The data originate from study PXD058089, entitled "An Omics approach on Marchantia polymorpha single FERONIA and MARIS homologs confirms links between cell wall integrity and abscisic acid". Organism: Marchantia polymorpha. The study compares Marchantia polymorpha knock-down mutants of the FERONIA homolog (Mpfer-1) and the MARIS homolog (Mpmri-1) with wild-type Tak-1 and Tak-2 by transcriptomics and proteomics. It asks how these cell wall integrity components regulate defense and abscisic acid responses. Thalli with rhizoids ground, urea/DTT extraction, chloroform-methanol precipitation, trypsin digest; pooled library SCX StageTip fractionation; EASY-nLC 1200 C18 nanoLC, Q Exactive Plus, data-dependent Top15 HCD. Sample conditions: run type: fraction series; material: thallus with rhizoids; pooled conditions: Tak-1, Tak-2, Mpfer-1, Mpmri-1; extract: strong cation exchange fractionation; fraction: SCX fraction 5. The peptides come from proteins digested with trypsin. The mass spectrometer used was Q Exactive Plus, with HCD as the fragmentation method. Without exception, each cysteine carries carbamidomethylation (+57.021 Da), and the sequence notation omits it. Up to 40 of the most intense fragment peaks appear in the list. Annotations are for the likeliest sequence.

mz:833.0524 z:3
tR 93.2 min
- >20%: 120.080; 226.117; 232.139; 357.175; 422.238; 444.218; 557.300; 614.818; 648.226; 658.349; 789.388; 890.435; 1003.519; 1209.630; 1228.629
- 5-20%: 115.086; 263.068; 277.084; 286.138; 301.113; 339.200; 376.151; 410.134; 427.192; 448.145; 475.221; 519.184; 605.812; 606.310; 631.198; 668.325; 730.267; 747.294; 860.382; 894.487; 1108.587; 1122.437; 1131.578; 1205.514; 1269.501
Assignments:
- immonium F, 120.08
- int PQ, 226.12
- y2, 232.14
- int M[+15.9949]D, 263.07
- int EM[+15.9949], 277.08
- b3, 301.11
- int PQL, 339.20
- int LM[+15.9949]D, 376.15
- int M[+15.9949]DF, 410.13
- y4-NH3, 427.19
- y4, 444.22
- b4, 448.15
- int VLM[+15.9949]D, 475.22
- b5, 519.18
- y5, 557.30
- y11-H2O^2, 605.81
- y11-NH3^2, 606.31
- y11^2, 614.82
- b6-NH3, 631.20
- b6, 648.23
- y6, 658.35
- b7-NH3, 730.27
- b7, 747.29
- y7, 789.39
- b8, 860.38
- y8, 890.44
- y9, 1003.52
- b10, 1122.44
- y10, 1131.58
- b11-CH4SO, 1205.51
- y11, 1228.63
- b11, 1269.50
Sequences that fit:
- GNEM[+15.9949]AEVLM[+15.9949]DFPQLTMTLPDGR (confidence 99%)
Mods: oxidation on M4 and oxidation on M9; Elemental formula: C105H169N27O37S3; Calculated mass: 2496.1335 Da; Explained intensity: 88%; Cleavages seen: 16 of 21; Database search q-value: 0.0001; Measured neutral mass: 2496.135 Da; Order taken from the database: G1-E3, M9-D10, P19-D20, G21-R22
Probable co-eluting peptide: VADAVTDVLLTTFDGK, 2+, precursor 832.94. Ions: b3 286.14, b4 357.18, y6 668.33, y8 894.49, y10 1108.59, y11 1209.63